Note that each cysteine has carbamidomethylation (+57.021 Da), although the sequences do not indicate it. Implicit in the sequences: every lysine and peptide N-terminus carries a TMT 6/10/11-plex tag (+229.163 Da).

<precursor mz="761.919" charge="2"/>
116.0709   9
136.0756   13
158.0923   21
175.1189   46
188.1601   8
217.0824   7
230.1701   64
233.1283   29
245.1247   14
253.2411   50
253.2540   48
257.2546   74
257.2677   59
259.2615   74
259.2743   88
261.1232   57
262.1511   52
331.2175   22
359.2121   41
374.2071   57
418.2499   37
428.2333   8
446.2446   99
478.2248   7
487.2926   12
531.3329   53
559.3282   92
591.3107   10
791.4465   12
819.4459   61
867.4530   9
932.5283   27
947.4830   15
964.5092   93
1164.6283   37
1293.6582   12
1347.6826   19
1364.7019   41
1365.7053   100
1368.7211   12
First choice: ESIPYLLSESR
Certainty: 99%
Mods: only the fixed ones | Calculated monoisotopic mass: 1521.8242 Da | Bonds covered: 9 of 10 | Protein: Insulin-like growth factor 2 receptor (MGAL_10B031949, A0A8B6CYI6) | Organism: Mytilus galloprovincialis | Order taken from the database: S8-E9
Peak identities: 446.2446 b2; 964.5092 y8; 559.3282 b3; 230.1701 intact tag; 819.4459 b5; 261.1232 internal PY; 374.2071 internal IPY; 531.3329 a3; 262.1511 y2; 175.1189 y1; 359.2121 b1; 1164.6283 y10; 418.2499 a2; 233.1283 internal PY-CO; 932.5283 b6; 331.2175 a1; 158.0923 y1-NH3; 947.4830 y8-NH3; 245.1247 y2-NH3; 136.0756 immonium Y; 791.4465 a5; 487.2926 internal IPYL; 591.3107 y5; 867.4530 y7; 428.2333 b2-H2O; 217.0824 internal SE; 478.2248 y4

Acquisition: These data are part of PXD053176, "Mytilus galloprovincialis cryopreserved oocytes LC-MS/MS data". Biological source: Mytilus galloprovincialis. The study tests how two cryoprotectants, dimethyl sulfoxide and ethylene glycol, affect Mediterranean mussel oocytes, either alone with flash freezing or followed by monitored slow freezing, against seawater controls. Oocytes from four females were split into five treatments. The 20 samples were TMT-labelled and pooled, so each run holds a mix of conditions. Recorded for this sample: material: oocytes; multiplexed conditions: seawater control, DMSO 1.5 M, ethylene glycol 1.5 M, each cryoprotectant with flash freezing or monitored slow freezing; fraction: 3. Digestion protease: trypsin. Data were collected on LTQ Orbitrap Elite.